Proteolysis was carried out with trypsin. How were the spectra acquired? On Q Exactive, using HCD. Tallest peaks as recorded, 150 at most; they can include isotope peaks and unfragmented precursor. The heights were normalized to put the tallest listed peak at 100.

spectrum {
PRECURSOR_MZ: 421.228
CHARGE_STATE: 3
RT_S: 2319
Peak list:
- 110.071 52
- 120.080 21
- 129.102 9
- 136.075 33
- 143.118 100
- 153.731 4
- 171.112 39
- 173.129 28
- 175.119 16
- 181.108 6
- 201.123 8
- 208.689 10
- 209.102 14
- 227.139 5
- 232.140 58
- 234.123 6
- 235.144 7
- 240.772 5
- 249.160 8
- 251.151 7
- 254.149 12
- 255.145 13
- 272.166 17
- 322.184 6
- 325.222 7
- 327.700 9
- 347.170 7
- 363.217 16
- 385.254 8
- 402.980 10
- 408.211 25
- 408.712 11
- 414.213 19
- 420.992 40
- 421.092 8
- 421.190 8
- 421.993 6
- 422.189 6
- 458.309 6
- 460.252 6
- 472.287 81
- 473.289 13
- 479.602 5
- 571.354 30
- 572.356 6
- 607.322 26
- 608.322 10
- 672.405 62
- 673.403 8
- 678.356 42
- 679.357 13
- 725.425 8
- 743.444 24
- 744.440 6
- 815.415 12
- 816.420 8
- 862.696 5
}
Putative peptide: AVYLHAFLDGR (99%)
PTMs: none; Molecular formula: C59H88N16O15; Backbone bonds with an ion: 8 of 10; Measured neutral mass: 1260.662 Da
Explained peaks:
110.071  imm. H
120.080  imm. F
136.075  imm. Y
143.118  a2
171.112  b2
175.119  y1
181.108  int(HA-28)
209.102  int(HA)
232.140  y2
251.151  int(LH)
347.170  y3
408.211  y7^2
408.712  y7^2 13C
414.213  int(YLH)
460.252  y4
607.322  y5
608.322  y5 13C
678.356  y6
679.357  y6 13C
815.415  y7
816.420  y7 13C